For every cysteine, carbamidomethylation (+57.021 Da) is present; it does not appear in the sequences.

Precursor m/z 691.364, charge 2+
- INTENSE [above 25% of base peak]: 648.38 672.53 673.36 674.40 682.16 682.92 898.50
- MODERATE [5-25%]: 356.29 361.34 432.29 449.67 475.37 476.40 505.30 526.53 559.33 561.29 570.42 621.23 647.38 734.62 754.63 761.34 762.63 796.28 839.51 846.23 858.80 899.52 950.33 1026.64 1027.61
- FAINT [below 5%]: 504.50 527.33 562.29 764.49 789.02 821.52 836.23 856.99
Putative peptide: (fo)-TILQHLSEAWR [70%]; alternatively T(fo)ILQHLSEAWR [15%]
The peaks do not settle the modification site.
Assignments for the first candidate:
y2	361.34
y3	432.29
y4	561.29
y5	648.38
y6	761.34
y7	898.50
y8	1026.64
y9^2	570.42
b3	356.29
b5	621.23
b6	734.62
b7	821.52
precursor-H2O^2	682.16
y7 isotope	899.52
y8 isotope	1027.61

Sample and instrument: organism=Arabidopsis thaliana. The peptides result from digestion with trypsin. Measurements were performed with LTQ Orbitrap Velos as the instrument. MS2 resolution: low (0.5 m/z tolerance).